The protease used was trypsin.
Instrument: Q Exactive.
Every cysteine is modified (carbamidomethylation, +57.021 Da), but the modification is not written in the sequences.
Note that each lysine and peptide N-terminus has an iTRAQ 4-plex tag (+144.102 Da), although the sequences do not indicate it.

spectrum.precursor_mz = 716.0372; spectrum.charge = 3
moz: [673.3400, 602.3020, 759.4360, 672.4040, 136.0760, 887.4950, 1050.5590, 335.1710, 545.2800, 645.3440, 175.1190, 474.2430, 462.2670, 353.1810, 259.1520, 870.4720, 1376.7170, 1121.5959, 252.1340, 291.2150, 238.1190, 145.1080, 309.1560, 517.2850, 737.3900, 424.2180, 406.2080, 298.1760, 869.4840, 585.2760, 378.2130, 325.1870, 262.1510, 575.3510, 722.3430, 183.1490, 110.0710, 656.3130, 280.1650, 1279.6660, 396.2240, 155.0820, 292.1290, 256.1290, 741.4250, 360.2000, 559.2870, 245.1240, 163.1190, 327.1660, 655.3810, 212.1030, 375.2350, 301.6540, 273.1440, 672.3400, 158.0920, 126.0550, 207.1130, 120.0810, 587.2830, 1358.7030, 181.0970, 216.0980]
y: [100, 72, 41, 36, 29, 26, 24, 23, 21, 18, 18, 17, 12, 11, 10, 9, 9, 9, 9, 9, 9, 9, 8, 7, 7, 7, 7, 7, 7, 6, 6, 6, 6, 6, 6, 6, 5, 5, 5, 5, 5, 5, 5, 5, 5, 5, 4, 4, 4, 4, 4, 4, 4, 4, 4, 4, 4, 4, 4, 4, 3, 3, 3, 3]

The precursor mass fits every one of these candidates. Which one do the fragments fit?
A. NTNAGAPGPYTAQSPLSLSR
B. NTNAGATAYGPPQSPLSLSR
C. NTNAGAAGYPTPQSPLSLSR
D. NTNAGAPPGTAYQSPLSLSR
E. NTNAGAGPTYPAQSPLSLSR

D.

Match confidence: secure
Peak assignments:
ion	m/z
y1	175.1190
y2	262.1510
y3	375.2350
y4	462.2670
y5	575.3510
y6	672.4040
y7	759.4360
y8	887.4950
y9	1050.5590
y10	1121.5959
y12	1279.6660
y13	1376.7170
y14++	737.3900
b1	259.1520
b2	360.2000
b3	474.2430
b4	545.2800
b5	602.3020
b6	673.3400
y1-NH3	158.0920
y2-NH3	245.1240
y6-NH3	655.3810
y7-H2O	741.4250
y8-H2O	869.4840
y8-NH3	870.4720
y13-H2O	1358.7030
b5-NH3	585.2760
b6-NH3	656.3130
a4	517.2850
a6	645.3440
PG internal	155.0820
TN internal	216.0980
PGT-H2O internal	238.1190
PPG internal	252.1340
PGT internal	256.1290
SPL-H2O internal	280.1650
YQ internal	292.1290
SPL internal	298.1760
PGTA internal	327.1660
PPGT internal	353.1810
PPGTA internal	424.2180
PPGTAY internal	587.2830
imm. Y	136.0760
tag ion	145.1080